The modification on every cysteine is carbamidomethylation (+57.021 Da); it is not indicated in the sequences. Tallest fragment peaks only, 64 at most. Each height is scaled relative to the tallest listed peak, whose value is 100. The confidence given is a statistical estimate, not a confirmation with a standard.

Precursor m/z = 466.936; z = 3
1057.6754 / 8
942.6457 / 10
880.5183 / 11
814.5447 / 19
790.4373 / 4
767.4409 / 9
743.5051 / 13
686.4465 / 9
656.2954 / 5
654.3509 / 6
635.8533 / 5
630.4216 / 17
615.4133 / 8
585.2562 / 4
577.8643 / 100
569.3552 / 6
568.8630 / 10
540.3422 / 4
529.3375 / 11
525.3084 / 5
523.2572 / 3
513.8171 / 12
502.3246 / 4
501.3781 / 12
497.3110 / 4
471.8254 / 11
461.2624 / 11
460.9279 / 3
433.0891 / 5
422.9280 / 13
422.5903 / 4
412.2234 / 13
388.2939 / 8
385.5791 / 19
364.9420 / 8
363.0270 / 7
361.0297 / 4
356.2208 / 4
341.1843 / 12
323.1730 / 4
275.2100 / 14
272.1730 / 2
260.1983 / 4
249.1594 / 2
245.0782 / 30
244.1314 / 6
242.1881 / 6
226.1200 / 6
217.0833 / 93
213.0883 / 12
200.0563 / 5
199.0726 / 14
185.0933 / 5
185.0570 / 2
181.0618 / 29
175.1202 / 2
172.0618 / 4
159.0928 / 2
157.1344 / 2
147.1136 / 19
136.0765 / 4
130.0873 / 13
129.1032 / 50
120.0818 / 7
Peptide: DEPDKAIELLKK
Estimated probability: 99%
Alternatives: none in contention
Modifications: none
Elemental formula: C62H107N15O21
Calculated mass: 1397.7766 Da
Source protein: Interferon-induced protein with tetratricopeptide repeats 2 (IFIT2, P09913)
Protein's organism: Homo sapiens
Measured neutral mass: 1397.786 Da
Order not fixed by the main ion series: D1-E2
Ions assigned: 147.1136 -> y1; 275.2100 -> y2; 388.2939 -> y3; 501.3781 -> y4; 630.4216 -> y5; 743.5051 -> y6; 814.5447 -> y7; 942.6457 -> y8; 471.8254 -> y8++; 1057.6754 -> y9; 529.3375 -> y9++; 577.8643 -> y10++; 385.5791 -> y10+++; 245.0782 -> b2; 585.2562 -> b5; 656.2954 -> b6; 129.1032 -> y1-H2O; 130.0873 -> y1-NH3; 568.8630 -> y10-H2O++; 569.3552 -> y10-NH3++; 217.0833 -> a2; 460.9279 -> precursor-H2O+++; 461.2624 -> precursor-NH3+++; 185.0933 -> internal PD-CO; 213.0883 -> internal PD; 242.1881 -> internal LK; 244.1314 -> internal DK; 341.1843 -> internal PDK; 356.2208 -> internal IEL; 412.2234 -> internal PDKA; 525.3084 -> internal PDKAI; 654.3509 -> internal PDKAIE

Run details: The material is from Homo sapiens. Digestion was done with trypsin. These are HCD spectra.